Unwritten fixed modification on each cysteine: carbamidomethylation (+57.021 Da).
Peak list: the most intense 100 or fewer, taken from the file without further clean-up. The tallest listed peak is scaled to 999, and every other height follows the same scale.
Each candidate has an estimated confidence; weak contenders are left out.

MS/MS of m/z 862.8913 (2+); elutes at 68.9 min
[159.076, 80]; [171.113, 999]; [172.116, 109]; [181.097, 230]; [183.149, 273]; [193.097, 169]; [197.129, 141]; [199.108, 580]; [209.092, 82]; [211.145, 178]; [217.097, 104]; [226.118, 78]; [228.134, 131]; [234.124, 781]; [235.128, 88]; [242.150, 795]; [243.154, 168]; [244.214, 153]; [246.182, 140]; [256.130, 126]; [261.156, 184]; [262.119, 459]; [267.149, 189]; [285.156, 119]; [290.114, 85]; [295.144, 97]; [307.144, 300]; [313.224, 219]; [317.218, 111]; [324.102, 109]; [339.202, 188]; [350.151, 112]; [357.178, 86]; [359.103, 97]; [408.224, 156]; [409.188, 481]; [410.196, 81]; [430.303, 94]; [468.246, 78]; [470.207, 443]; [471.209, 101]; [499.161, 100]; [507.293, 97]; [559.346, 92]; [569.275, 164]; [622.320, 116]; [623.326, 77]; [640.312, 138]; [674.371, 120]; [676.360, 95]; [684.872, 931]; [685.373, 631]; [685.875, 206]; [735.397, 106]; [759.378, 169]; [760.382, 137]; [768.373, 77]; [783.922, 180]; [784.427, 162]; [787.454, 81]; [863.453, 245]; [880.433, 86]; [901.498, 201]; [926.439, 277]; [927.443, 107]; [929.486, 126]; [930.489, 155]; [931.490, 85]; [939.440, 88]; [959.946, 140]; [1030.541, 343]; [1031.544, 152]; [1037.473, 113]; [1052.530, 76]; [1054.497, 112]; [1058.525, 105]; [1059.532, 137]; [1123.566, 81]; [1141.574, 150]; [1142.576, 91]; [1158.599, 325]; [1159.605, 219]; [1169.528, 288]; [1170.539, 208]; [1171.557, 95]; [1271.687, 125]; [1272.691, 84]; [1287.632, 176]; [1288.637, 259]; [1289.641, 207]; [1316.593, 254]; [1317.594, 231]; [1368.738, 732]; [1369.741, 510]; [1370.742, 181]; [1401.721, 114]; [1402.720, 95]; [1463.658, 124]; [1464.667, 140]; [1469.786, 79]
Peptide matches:
* NFFFDQGTQAVYCK 0.99
Elemental formula: C79H109N19O23S
Theoretical neutral mass: 1723.7664 Da
Precursor error: +0.9 ppm
Cleavages seen: 10 of 13
From protein: LIM zinc finger domain containing protein (EHI_096420, C4LWF5)
Location: 44-57
Order not shown by the fragments: N1-F2, G7-T8, C13-K14
Fragment annotation:
y(2) 307.144
y(3) 470.207
y(4) 569.275
y(5) 640.312
y(6) 768.373
y(8) 926.439
y(9) 1054.497
y(10) 1169.528
y(11) 1316.593
y(12) 1463.658
b(2) 262.119
b(3) 409.188
y(2)-NH3 290.114
y(9)-NH3 1037.473
a(2) 234.124
a(2) 13C 235.128
y(3) 13C 471.209
y(8) 13C 927.443
y(10) 13C 1170.539
y(11) 13C 1317.594
y(12) 13C 1464.667

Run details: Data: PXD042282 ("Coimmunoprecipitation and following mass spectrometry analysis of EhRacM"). The sample was taken from Entamoeba histolytica HM-1:IMSS. Recorded for this sample: strain: HM-1:IMSS; material: trophozoites; genotype: HA-EhRacM overexpression; treatment: DSP crosslinking; medium: BIS medium; extract: anti-HA co-immunoprecipitation eluate. Proteolysis: trypsin. Data acquired on Orbitrap Fusion Lumos.